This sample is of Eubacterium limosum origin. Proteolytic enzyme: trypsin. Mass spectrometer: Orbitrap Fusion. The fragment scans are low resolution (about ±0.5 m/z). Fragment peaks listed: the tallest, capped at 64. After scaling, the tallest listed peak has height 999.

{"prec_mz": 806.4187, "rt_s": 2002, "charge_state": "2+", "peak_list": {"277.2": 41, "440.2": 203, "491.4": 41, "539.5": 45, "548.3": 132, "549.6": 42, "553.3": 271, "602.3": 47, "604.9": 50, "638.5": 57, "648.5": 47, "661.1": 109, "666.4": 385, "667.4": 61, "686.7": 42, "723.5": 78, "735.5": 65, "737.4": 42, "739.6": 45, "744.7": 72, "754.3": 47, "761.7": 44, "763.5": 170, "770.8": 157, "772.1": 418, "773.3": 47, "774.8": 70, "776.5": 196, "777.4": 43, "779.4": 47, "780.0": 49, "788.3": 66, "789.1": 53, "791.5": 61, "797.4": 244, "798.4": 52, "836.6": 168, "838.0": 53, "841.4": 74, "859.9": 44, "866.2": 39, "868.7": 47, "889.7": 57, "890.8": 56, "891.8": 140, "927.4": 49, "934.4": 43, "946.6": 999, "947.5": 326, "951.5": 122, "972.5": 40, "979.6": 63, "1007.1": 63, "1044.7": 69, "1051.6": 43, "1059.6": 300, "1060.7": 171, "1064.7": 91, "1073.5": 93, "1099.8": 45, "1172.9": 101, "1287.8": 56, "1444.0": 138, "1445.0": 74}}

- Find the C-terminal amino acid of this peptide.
  Residue: lysine (K).

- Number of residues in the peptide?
  15 residues.

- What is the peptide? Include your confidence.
  M[+15.9949]EYLIGLDLGTGSVK
Confidence: 0.99

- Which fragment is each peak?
  946.6 [y10], 666.4 [b5], 947.5 [y10 isotope], 1059.6 [y11], 553.3 [b4], 797.4 [prec-H2O 2+], 440.2 [b3], 776.5 [y8], 1060.7 [y11 isotope], 836.6 [b7], 548.3 [y6], 951.5 [b8], 1172.9 [y12], 1064.7 [b9], 723.5 [b6], 667.4 [b5 isotope], 889.7 [y9], 638.5 [a5], 648.5 [b5-H2O], 777.4 [y8 isotope], 277.2 [b2], 491.4 [y5]

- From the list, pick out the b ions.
  b2, b3, b4, b5, b6, b7, b8 and b9.